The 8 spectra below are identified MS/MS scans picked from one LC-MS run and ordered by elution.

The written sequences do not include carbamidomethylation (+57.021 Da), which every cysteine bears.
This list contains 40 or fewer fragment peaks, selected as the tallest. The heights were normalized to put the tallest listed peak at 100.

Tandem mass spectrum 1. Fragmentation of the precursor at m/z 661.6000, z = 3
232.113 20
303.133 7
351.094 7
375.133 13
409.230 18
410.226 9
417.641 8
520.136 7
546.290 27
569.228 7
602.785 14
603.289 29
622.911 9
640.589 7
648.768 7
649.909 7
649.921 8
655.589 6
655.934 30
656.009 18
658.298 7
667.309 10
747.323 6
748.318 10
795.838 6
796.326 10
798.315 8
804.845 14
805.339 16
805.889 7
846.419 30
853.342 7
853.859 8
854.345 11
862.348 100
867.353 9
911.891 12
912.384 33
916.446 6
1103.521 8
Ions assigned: 409.230: y3; 546.290: y4; 846.419: y6; 1103.521: y8; 602.785: y9++; 667.309: y10++; 747.323: y11++; 804.845: y12++; 862.348: y13++; 911.891: y14++; 375.133: b3; 658.298: y10-H2O++; 795.838: y12-H2O++; 796.326: y12-NH3++; 853.342: y13-H2O++; 232.113: a2; 655.589: p-H2O+++; 655.934: p-NH3+++; 520.136: internal-DDCE; 805.339: y12++ 13C
Match: CVDDCETQEWNHPHR (0.99)
Stretches of unproven order: Q8-E9, W10-N11, P13-R15

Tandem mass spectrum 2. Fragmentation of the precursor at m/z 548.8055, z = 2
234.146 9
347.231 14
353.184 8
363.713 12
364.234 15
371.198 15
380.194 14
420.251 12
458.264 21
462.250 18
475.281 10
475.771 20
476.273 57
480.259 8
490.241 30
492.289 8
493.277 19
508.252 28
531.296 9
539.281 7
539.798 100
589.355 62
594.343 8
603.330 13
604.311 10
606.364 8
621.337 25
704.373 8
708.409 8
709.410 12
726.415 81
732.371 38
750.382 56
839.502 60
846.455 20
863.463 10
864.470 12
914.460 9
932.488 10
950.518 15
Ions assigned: 347.231: y3; 476.273: y4; 589.355: y5; 726.415: y6; 363.713: y6++; 839.502: y7; 420.251: y7++; 371.198: b3; 508.252: b4; 621.337: b5; 750.382: b6; 458.264: y4-H2O; 708.409: y6-H2O; 475.281: y8-H2O++; 475.771: y8-NH3++; 353.184: b3-H2O; 490.241: b4-H2O; 603.330: b5-H2O; 604.311: b5-NH3; 732.371: b6-H2O; 932.488: b8-H2O; 480.259: a4; 539.798: p-H2O++; 364.234: internal-IHI; 380.194: internal-HIE; 493.277: internal-IHIE
Match: EQIHIEVTK (0.98)
Stretches of unproven order: E1-Q2, V7-K9

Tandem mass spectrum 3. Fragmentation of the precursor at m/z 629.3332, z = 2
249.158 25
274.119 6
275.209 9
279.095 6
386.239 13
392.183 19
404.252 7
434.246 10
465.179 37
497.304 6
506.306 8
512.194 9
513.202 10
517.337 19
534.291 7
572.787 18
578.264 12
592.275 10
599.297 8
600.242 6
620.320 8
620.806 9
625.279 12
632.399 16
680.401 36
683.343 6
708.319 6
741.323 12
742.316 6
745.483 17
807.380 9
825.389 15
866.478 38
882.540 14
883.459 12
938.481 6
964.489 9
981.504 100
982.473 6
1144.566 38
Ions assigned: 275.209: y2; 404.252: y3; 517.337: y4; 680.401: y5; 866.478: y6; 981.504: y7; 1144.566: y8; 572.787: y8++; 392.183: b3; 578.264: b4; 741.323: b5; 386.239: y3-H2O; 964.489: y7-NH3; 249.158: a2; 620.320: p-H2O++; 465.179: internal-YDW; 534.291: internal-YIEK; 592.275: internal-WYIE
Match: IYDWYIEKK (0.99)
Stretches of unproven order: none
Probable co-eluting peptide: DMQHLTVLTAK, charge 2, m/z 628.83; its peaks: 512.194: b4; 625.279: b5; 632.399: y6; 745.483: y7; 882.540: y8; 938.481: b8

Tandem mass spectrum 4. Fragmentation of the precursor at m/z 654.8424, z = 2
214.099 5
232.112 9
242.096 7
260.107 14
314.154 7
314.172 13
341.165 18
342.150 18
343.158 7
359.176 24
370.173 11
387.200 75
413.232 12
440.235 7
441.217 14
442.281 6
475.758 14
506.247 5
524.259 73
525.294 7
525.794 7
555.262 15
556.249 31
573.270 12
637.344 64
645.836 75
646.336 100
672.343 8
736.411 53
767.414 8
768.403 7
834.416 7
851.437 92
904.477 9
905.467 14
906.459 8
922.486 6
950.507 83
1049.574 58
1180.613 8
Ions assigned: 387.200: y3; 524.259: y4; 637.344: y5; 736.411: y6; 851.437: y7; 950.507: y8; 475.758: y8++; 1049.574: y9; 525.294: y9++; 1180.613: y10; 260.107: b2; 359.176: b3; 573.270: b5; 672.343: b6; 922.486: b8; 370.173: y3-NH3; 506.247: y4-H2O; 834.416: y7-NH3; 242.096: b2-H2O; 341.165: b3-H2O; 342.150: b3-NH3; 440.235: b4-H2O; 441.217: b4-NH3; 555.262: b5-H2O; 556.249: b5-NH3; 767.414: b7-H2O; 768.403: b7-NH3; 904.477: b8-H2O; 905.467: b8-NH3; 232.112: a2; 645.836: p-H2O++; 646.336: p-NH3++; 314.172: internal-VVD; 525.794: y9++ 13C
Match: QMVVDVIHPDR (0.99)
Stretches of unproven order: P9-R11

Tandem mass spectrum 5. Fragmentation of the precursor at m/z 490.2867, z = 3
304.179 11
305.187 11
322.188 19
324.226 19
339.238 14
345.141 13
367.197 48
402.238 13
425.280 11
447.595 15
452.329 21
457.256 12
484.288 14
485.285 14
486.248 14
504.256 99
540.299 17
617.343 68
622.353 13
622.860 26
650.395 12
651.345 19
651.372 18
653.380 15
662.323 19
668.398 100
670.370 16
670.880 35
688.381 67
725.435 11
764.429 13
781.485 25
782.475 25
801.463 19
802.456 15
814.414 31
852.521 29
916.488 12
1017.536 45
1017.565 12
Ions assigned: 367.197: y3; 504.256: y4; 617.343: y5; 688.381: y6; 801.463: y7; 916.488: y8; 1017.536: y9; 622.353: y11++; 670.880: y12++; 339.238: b3; 452.329: b4; 668.398: b6; 781.485: b7; 852.521: b8; 486.248: y4-H2O; 650.395: b6-H2O; 651.372: b6-NH3; 484.288: p-H2O+++; 322.188: internal-ALH; 324.226: internal-PLI; 540.299: internal-PLITD
Match: KPLITDLALHYGK (0.99)
Stretches of unproven order: Y11-K13

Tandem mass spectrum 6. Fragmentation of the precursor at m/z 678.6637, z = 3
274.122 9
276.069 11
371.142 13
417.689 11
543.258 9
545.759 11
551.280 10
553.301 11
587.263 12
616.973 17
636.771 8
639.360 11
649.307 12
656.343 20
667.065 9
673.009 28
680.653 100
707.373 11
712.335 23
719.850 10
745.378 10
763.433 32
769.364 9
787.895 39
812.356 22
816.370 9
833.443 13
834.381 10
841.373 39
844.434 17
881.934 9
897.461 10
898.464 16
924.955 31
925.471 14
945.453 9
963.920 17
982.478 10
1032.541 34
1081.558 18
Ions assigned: 553.301: y5; 763.433: y7; 1032.541: y10; 787.895: y14++; 844.434: y15++
Match: ADCLYLHEPGDPLASFTK (0.90)
Stretches of unproven order: A1-C3, Y5-E8, P9-D11, P12-L13, A14-K18

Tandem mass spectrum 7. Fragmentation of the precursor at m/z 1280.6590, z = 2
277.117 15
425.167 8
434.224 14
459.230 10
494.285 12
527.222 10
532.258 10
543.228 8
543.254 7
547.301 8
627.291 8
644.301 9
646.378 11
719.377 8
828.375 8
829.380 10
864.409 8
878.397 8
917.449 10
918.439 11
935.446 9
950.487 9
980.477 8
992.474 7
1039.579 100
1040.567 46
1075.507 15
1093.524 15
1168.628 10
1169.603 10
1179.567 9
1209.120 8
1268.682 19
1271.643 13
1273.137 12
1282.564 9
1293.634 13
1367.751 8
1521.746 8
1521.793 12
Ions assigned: 434.224: y4; 547.301: y5; 646.378: y6; 1039.579: y10; 1168.628: y11; 864.409: b8; 935.446: b9; 992.474: b10; 1093.524: b11; 1293.634: b13; 1521.746: b15; 644.301: b6-H2O; 917.449: b9-H2O; 1075.507: b11-H2O; 1271.643: p-H2O++
Match: SSTVTWTTAGTTVVEPPQAVITDAK (0.90)
Stretches of unproven order: S1-T8, T12-V13, P16-A19, T22-K25

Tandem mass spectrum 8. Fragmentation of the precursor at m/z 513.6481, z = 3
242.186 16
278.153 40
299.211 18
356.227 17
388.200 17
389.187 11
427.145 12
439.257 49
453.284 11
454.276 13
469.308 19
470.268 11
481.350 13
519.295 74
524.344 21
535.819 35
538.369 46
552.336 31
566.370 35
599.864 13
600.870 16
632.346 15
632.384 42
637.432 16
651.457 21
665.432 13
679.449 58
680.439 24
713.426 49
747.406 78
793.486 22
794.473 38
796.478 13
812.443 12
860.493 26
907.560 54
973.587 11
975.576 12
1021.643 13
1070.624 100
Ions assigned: 278.153: y2; 519.295: y4; 632.384: y5; 747.406: y6; 860.493: y7; 973.587: y8; 1070.624: y9; 535.819: y9++; 599.864: y10++; 713.426: y13++; 469.308: b5; 566.370: b6; 679.449: b7; 907.560: b9; 454.276: b9++; 388.200: y3-H2O; 389.187: y3-NH3; 538.369: a6; 651.457: a7; 242.186: internal-LK; 356.227: internal-GGLK; 439.257: internal-PLLD; 552.336: internal-PLLDI
Match: LGGLKPLLDILQMK (0.99)
Stretches of unproven order: G2-L4, L11-Q12, M13-K14

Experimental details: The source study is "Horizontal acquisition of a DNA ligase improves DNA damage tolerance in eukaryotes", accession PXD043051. Sample organism: Adineta vaga. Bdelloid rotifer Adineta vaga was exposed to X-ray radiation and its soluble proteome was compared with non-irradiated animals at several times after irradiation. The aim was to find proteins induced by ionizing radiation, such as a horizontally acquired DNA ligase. Sample conditions: material: whole animal soluble protein extract. The digestion used trypsin. Acquired on timsTOF Pro.